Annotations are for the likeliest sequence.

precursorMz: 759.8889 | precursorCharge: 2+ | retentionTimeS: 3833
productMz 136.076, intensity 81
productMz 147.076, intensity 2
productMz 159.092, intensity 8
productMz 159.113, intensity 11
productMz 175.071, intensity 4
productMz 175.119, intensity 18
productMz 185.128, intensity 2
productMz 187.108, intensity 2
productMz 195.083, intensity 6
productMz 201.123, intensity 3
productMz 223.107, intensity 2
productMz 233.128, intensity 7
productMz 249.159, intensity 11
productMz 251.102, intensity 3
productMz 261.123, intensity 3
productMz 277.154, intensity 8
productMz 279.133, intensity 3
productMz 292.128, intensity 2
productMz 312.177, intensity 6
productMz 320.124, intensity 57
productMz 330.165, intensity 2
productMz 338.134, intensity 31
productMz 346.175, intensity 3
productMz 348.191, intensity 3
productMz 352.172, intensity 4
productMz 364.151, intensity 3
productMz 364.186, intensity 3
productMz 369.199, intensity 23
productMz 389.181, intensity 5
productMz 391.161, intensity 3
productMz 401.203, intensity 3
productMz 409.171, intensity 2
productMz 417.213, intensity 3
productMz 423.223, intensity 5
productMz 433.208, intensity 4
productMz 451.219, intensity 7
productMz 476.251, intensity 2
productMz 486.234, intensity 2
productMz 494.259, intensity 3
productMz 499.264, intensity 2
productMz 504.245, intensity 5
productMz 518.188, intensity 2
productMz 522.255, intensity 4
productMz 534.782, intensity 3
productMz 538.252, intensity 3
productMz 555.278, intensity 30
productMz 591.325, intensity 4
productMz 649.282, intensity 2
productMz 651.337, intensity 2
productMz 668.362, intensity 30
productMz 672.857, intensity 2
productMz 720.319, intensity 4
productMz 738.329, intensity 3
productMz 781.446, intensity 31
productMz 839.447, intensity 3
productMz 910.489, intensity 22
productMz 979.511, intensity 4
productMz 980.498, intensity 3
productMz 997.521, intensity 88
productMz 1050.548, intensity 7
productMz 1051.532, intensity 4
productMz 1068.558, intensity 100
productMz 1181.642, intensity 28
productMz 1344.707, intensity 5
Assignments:
ion	m/z
Imm-Y	136.08
a2	147.08
Imm-W	159.09
b2	175.07
y1	175.12
internal LA	185.13
internal SY-CO	223.11
internal YL-CO	249.16
internal SY	251.10
internal YL	277.15
y2	312.18
b3-H2O	320.12
internal SEI	330.17
b3	338.13
internal SYL-H2O	346.18
internal YLA	348.19
y3-NH3	352.17
internal SYL	364.19
y3	369.20
internal LASE	401.20
a4	423.22
b4-H2O	433.21
b4	451.22
a5	494.26
y8^2	499.26
b5-H2O	504.25
b5	522.26
y9^2	534.78
y4-NH3	538.25
y4	555.28
y10^2	591.33
y5-NH3	651.34
y5	668.36
y11^2	672.86
b7-H2O	720.32
b7	738.33
y6	781.45
y7	910.49
y8-H2O	979.51
y8-NH3	980.50
y8	997.52
y9-H2O	1050.55
y9-NH3	1051.53
y9	1068.56
y10	1181.64
y11	1344.71
Peptide call: SSYLASEILWGHR
Confidence in the match: 99%
Not ruled out: none
Formula: C69H103N19O20; Precursor error: +0.4 ppm; Bond coverage: 11 of 12; Precursor neutral mass: 1517.763 Da; Stretches of unproven order: none

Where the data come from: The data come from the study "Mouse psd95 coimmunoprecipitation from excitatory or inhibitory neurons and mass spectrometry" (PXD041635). The sample originates from Mus musculus. The sample: genotype: PSD95-GFP knock-in, Cre in CaMKII excitatory neurons; neuron type: excitatory; extract: GFP nanobody pull-down of PSD95 complexes. Peptides were generated by digestion with trypsin. Measured on LTQ (HCD).